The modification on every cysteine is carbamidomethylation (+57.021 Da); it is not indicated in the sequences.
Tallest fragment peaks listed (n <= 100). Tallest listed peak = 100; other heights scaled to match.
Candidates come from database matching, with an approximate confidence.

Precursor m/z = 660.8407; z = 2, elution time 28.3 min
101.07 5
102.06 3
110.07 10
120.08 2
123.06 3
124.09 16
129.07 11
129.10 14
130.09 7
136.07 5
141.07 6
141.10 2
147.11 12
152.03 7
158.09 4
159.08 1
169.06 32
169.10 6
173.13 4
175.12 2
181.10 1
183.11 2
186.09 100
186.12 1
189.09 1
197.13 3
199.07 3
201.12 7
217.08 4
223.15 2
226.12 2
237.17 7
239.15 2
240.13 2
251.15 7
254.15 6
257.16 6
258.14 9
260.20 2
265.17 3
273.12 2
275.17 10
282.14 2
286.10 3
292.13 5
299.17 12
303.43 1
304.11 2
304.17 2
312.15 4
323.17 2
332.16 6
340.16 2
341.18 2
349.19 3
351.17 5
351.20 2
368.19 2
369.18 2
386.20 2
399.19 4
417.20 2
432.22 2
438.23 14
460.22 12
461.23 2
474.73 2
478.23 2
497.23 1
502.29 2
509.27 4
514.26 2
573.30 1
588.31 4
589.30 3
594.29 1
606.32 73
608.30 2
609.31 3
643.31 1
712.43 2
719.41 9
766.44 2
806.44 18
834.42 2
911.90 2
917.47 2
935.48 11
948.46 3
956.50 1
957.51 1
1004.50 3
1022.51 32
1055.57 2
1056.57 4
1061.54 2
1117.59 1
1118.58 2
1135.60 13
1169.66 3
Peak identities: y(1) = 147.11, y(2) = 275.17, y(3) = 438.23, y(4) = 509.27, y(5) = 606.32, y(6) = 719.41, y(7) = 806.44, y(8) = 935.48, y(9) = 1022.51, y(10) = 1135.60, b(2) = 186.09, b(3) = 299.17, b(4) = 386.20, y(1)-H2O = 129.10, y(1)-NH3 = 130.09, y(2)-H2O = 257.16, y(2)-NH3 = 258.14, y(5)-NH3 = 589.30, y(8)-H2O = 917.47, y(9)-H2O = 1004.50, y(10)-H2O = 1117.59, b(2)-NH3 = 169.06, b(3)-NH3 = 282.14, b(4)-H2O = 368.19, b(4)-NH3 = 369.18, b(5)-H2O = 497.23, a(2) = 158.09, PA-CO internal = 141.10, PA internal = 169.10, LS-CO internal = 173.13, LS-H2O internal = 183.11, SE-CO internal = 189.09, SE-H2O internal = 199.07, LS internal = 201.12, SE internal = 217.08, SES-H2O internal = 286.10, YQ internal = 292.13, SES internal = 304.11, PAY internal = 332.16, LSES internal = 417.20, PAYQ internal = 460.22, imm Q = 101.07, imm E = 102.06, imm Y = 136.07, y(10)-H2O 13C = 1118.58
Match: GQLSESLPAYQK - 99%
Modifications: none | Formula: C58H93N15O20 | Theoretical neutral mass: 1319.6721 Da | Precursor mass error: -4.0 ppm | Precursor neutral mass: 1319.667 Da | Stretches of unproven order: G1-Q2

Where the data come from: Digestion enzyme: trypsin. Acquisition instrument: Q Exactive HF-X.